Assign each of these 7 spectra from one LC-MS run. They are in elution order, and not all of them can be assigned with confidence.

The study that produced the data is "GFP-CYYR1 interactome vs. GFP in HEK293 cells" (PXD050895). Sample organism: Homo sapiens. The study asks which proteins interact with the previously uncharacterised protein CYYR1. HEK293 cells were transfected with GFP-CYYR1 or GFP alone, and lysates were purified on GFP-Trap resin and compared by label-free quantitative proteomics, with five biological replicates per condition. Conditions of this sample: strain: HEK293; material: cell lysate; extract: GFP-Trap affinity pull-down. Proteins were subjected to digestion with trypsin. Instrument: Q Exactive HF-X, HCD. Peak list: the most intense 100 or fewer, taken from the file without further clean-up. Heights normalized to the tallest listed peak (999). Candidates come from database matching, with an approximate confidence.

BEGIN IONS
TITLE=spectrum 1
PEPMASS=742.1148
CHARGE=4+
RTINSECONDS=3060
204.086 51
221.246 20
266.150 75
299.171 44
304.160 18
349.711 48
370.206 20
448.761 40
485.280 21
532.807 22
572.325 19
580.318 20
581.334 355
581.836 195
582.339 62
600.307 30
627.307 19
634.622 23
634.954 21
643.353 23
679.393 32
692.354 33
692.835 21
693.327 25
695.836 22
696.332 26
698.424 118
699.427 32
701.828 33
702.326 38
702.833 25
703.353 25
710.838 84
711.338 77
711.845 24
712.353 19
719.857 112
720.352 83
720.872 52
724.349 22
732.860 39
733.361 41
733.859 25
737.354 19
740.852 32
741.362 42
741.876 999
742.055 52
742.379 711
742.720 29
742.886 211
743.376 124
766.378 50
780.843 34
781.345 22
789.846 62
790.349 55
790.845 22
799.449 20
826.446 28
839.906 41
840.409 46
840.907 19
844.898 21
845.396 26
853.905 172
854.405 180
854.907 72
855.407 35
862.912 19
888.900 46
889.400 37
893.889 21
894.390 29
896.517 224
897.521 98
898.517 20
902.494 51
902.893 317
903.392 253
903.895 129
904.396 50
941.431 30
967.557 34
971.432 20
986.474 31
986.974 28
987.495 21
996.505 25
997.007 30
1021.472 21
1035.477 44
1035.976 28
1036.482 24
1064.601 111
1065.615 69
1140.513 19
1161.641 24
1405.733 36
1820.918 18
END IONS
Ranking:
1. SATRPSPS(ph)PERSSTGPEPPAPTPLLAER (60%)
2. SATRPSPSPERSS(ph)TGPEPPAPTPLLAER (15%)
3. SATRPSPSPERSST(ph)GPEPPAPTPLLAER (5%)
Same sequence; the site is what is uncertain.
Fragment annotation for the first candidate:
304.160  y2 +ER
698.424  y6
349.711  y6^2
799.449  y7 +T
896.517  y8 +P
448.761  y8^2
967.557  y9 +A
1064.601  y10 +P
532.807  y10^2
1161.641  y11 +P
581.334  y11^2
720.352  y27^4
600.307  b6
789.846  b15^2
902.893  b17^2 +PE
634.622  b18^3 +P
1035.477  b20^2 +PA
572.325  y11-H2O^2
766.378  b8-H3PO4
780.843  b15-H2O^2
853.905  b17-H3PO4^2
893.889  b17-H2O^2
894.390  b17-NH3^2
986.474  b20-H3PO4^2
266.150  int(PPA)
581.836  y11^2 13C
582.339  y11^2 13C2
634.954  b18^3 13C
699.427  y6 13C
781.345  b15-H2O^2 13C
790.349  b15^2 13C
790.845  b15^2 13C2
854.405  b17-H3PO4^2 13C
854.907  b17-H3PO4^2 13C2
855.407  b17-H3PO4^2 13C3
897.521  y8 13C
898.517  y8 13C2
903.392  b17^2 13C
903.895  b17^2 13C2
904.396  b17^2 13C3
986.974  b20-H3PO4^2 13C
1035.976  b20^2 13C
1036.482  b20^2 13C2

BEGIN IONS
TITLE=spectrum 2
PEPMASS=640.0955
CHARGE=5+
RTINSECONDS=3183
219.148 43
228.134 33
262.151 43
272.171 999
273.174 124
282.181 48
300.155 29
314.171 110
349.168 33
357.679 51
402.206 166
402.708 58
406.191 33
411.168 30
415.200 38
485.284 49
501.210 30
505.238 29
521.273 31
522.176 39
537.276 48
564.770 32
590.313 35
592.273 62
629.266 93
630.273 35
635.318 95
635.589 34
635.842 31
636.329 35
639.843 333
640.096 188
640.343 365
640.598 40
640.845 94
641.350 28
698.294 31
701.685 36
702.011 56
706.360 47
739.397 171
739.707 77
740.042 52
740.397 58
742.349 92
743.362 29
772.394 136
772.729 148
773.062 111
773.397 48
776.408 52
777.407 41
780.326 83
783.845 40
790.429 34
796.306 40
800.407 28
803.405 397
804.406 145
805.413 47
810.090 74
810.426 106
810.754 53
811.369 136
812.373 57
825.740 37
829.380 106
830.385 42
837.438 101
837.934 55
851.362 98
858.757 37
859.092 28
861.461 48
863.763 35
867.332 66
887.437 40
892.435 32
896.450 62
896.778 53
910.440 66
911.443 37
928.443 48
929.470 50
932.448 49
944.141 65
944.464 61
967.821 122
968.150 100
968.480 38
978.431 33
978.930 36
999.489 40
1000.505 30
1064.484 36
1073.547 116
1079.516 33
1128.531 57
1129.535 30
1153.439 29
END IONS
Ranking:
1. AYHEQLSVAEITNACFEPANQM(diox)VKCDPR (25%)
2. AYHEQLSVAEITNACFEPANQMVKC(diox)DPR (10%)
Same sequence; the site is what is uncertain.
Fragment annotation for the first candidate:
272.171  y2 +PR
783.845  y13^2
978.431  y17^2
501.210  b4
629.266  b5 +Q
742.349  b6 +L
829.380  b7 +S
415.200  b7^2
928.443  b8 +V
999.489  b9 +A
1128.531  b10 +E
564.770  b10^2
811.369  b7-H2O
406.191  b7-H2O^2
910.440  b8-H2O
640.096  p^5
300.155  int(VAE)
314.171  int(AEI)
273.174  y2 13C
630.273  b5 13C
812.373  b7-H2O 13C
830.385  b7 13C
911.443  b8-H2O 13C
978.930  y17^2 13C
1129.535  b10 13C

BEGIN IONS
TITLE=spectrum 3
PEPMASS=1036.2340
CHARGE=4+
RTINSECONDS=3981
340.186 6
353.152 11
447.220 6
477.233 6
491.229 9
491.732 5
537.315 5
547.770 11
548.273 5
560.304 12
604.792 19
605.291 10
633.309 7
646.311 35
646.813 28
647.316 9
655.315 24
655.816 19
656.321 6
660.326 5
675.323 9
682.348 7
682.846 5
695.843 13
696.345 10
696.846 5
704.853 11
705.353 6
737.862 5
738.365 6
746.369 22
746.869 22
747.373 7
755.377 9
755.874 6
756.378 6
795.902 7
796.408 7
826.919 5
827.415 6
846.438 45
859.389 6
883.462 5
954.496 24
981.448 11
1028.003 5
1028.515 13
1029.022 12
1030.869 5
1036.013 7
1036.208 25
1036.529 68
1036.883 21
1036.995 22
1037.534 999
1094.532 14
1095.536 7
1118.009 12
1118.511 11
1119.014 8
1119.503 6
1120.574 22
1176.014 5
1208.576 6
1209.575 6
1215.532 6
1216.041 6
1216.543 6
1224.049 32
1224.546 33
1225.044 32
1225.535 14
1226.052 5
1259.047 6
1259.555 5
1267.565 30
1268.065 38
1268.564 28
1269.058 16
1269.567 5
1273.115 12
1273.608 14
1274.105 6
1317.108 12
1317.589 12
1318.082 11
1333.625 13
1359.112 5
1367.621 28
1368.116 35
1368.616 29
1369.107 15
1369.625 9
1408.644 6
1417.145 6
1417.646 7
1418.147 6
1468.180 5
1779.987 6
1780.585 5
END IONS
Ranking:
1. TNHIGHTGYLNTVTVSPDGSLCAS(-h2o)GGKDGQAM(ox)LWDLNEGK (40%)
2. TNHIGHTGYLNTVTVSPDGS(-h2o)LCASGGKDGQAM(ox)LWDLNEGK (35%)
3. TNHIGHTGYLNTVTVSPDGSLCASGGKD(-h2o)GQAM(ox)LWDLNEGK (5%)
Same sequence; the site is what is uncertain.
Fragment annotation for the first candidate:
447.220  y4
560.304  y5 +L
675.323  y6 +D
1118.009  y22^2
1224.049  y24^2 +PD
1267.565  y25^2 +S
1317.108  y26^2 +V
1367.621  y27^2 +T
1417.145  y28^2 +V
353.152  b3 +TNH
660.326  b6 +IGH
981.448  b9 +TGY
491.229  b9^2
1094.532  b10 +L
547.770  b10^2
1208.576  b11 +N
604.792  b11^2
655.315  b12^2 +T
704.853  b13^2 +V
755.377  b14^2 +T
859.389  y16-NH3^2
1215.532  y24-NH3^2
1259.047  y25-NH3^2
1359.112  y27-NH3^2
1408.644  y28-NH3^2
646.311  b12-H2O^2
695.843  b13-H2O^2
746.369  b14-H2O^2
746.869  b14-NH3^2
795.902  b15-H2O^2
491.732  b9^2 13C
548.273  b10^2 13C
605.291  b11^2 13C
646.813  b12-H2O^2 13C
647.316  b12-H2O^2 13C2
655.816  b12^2 13C
656.321  b12^2 13C2
696.345  b13-H2O^2 13C
696.846  b13-H2O^2 13C2
705.353  b13^2 13C
747.373  b14-NH3^2 13C
755.874  b14^2 13C
756.378  b14^2 13C2
796.408  b15-H2O^2 13C
1095.536  b10 13C
1118.511  y22^2 13C
1119.014  y22^2 13C2
1209.575  b11 13C
1216.041  y24-NH3^2 13C
1216.543  y24-NH3^2 13C2
1224.546  y24^2 13C
1225.044  y24^2 13C2
1259.555  y25-NH3^2 13C
1268.065  y25^2 13C
1268.564  y25^2 13C2
1269.058  y25^2 13C3
1368.116  y27^2 13C
1368.616  y27^2 13C2
1369.107  y27^2 13C3
1417.646  y28^2 13C
1418.147  y28^2 13C2

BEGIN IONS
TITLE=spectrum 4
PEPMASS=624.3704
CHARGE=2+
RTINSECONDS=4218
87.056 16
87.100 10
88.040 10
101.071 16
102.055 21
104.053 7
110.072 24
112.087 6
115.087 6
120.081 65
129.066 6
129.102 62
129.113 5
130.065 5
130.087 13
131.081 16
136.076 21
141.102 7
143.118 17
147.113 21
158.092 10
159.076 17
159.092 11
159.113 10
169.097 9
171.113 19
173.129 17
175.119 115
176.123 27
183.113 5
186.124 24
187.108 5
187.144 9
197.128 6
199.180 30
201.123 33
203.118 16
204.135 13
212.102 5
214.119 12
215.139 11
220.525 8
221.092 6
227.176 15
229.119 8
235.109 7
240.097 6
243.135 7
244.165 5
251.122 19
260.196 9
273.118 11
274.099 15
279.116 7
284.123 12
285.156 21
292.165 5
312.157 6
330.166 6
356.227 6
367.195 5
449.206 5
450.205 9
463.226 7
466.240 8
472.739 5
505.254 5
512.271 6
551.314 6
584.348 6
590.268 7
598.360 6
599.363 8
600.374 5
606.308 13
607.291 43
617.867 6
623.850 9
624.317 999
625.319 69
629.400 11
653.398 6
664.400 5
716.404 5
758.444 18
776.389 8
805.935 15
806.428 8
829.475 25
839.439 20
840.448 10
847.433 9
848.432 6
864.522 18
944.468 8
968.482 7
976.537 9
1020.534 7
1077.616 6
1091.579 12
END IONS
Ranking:
1. VANVSLLALYKG (85%)
Modified residues: none
Backbone bonds with an ion: 7 of 11
From protein: Small ribosomal subunit protein uS12 (RPS23, P62266)
Fragment annotation:
204.135  y2 +KG
367.195  y3 +Y
551.314  y5 +AL
664.400  y6 +L
864.522  y8 +SL
1077.616  y10 +NV
171.113  b2 +VA
285.156  b3 +N
584.348  b6 +VSL
186.124  y2-H2O
187.108  y2-NH3
143.118  a2
87.056  imm(N)
136.076  imm(Y)

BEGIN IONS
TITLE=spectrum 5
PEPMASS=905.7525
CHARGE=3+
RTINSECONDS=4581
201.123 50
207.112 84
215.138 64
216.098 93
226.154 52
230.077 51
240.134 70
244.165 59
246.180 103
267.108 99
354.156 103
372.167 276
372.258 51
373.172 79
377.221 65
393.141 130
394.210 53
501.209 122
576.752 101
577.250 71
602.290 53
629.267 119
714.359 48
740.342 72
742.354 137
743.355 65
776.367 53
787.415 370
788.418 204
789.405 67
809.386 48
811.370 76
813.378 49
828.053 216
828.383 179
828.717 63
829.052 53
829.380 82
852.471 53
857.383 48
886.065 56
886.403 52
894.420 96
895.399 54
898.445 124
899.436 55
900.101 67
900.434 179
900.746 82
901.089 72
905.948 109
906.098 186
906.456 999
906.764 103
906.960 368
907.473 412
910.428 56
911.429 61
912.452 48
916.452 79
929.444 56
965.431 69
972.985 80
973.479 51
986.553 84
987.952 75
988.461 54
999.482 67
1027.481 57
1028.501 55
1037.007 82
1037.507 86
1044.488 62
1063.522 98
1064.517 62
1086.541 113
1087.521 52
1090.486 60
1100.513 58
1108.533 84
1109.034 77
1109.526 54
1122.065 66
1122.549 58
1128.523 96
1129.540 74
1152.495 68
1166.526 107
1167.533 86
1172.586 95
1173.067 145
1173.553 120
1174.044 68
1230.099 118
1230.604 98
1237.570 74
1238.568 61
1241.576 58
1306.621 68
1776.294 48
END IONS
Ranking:
1. AYHEQLSVAEITNACFEPANQMVK, carrying a sodium ion in place of a proton (+21.982 Da) at an undetermined site (90%)
Fragment annotation:
246.180  y2 +VK
377.221  y3 +M
787.415  y7
394.210  y7^2
916.452  y8 +E
1063.522  y9 +F
1166.526  y10 +C
1237.570  y11 +A
372.167  b3 +AYH
501.209  b4 +E
629.267  b5 +Q
742.354  b6 +L
999.482  b9 +SVA
602.290  y5-NH3
898.445  y8-H2O
899.436  y8-NH3
354.156  b3-H2O
811.370  b7-H2O
911.429  b8-NH3
207.112  a2
714.359  a6
373.172  b3 13C
743.355  b6 13C
788.418  y7 13C
1064.517  y9 13C
1167.533  y10 13C
1238.568  y11 13C

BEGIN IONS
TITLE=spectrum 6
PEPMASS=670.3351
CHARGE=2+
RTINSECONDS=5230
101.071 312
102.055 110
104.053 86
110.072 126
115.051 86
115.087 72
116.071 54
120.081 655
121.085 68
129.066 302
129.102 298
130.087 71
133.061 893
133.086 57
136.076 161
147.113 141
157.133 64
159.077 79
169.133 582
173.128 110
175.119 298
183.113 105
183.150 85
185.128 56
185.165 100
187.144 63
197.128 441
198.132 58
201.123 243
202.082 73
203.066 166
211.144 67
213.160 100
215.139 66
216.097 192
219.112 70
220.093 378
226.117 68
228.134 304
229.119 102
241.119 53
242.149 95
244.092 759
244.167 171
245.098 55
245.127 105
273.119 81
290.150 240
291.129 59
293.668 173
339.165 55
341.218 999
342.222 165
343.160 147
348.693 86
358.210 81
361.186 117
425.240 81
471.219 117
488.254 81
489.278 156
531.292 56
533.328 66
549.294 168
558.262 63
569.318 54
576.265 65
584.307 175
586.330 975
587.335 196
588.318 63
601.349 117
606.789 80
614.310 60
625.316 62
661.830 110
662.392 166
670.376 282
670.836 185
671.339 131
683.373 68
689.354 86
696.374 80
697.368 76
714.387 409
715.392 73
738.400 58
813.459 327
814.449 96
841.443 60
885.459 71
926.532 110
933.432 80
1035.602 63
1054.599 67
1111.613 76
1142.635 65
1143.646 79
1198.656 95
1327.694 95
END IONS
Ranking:
1. AAFALGGLGSGFASN (99%)
Modified residues: none
Backbone bonds with an ion: 7 of 14
From protein: Multifunctional protein CAD (CAD, P27708)
Fragment annotation:
133.061  y1 +N
220.093  y2 +S
291.129  y3 +A
290.150  b3 +AAF
361.186  b4 +A
531.292  b6 +LG
588.318  b7 +G
115.051  y1-H2O
202.082  y2-H2O
203.066  y2-NH3
273.119  y3-H2O
115.087  a2
120.081  imm(F)
121.085  imm(F) 13C

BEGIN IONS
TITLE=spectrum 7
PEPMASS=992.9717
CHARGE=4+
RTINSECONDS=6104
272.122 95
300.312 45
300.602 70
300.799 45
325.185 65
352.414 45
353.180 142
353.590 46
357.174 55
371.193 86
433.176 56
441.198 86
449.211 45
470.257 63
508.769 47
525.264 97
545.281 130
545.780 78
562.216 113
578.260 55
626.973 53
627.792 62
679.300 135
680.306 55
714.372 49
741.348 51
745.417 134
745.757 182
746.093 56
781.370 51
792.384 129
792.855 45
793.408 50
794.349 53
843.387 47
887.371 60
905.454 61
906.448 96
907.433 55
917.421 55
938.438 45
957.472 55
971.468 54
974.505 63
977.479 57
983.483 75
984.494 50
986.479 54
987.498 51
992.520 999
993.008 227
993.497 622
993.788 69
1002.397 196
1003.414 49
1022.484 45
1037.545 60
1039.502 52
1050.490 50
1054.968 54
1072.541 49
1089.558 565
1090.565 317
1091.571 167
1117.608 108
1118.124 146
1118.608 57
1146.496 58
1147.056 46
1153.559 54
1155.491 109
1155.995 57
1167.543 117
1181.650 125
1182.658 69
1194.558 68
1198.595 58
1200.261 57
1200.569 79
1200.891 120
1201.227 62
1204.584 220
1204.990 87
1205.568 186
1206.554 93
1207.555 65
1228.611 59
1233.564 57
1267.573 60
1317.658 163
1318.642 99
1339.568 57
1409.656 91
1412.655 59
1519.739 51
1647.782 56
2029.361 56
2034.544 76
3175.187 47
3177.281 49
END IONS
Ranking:
1. LM(ox)GDEPDLDPDIN(deam)KDFFESNVLQLDPSLLTENGMK as its M+2 isotope (30%)
2. LM(ox)GDEPDLDPDINKDFFESNVLQLDPSLLTENGMK as its M+3 isotope (30%)
3. LM(ox)GDEPDLDPDINKDFFESN(deam)VLQLDPSLLTENGMK as its M+2 isotope (25%)
Either deamidation, or the instrument picked a heavier isotope.
Fragment annotation for the first candidate:
449.211  y4
578.260  y5 +E
679.300  y6 +T
792.384  y7 +L
1089.558  y10 +PSL
545.281  y10^2
1204.584  y11 +D
1317.658  y12 +L
433.176  b4
562.216  b5 +E
887.371  b8 +PDL
1002.397  b9 +D
1054.968  b18^2
1155.491  b20^2 +SN
974.505  y9-H2O
1072.541  y10-NH3
714.372  y13-H2O^2
1146.496  b20-H2O^2
357.174  int(QLD)
441.198  int(PDLD)
470.257  int(LQLD)
545.780  y10^2 13C
680.306  y6 13C
1090.565  y10 13C
1091.571  y10 13C2
1155.995  b20^2 13C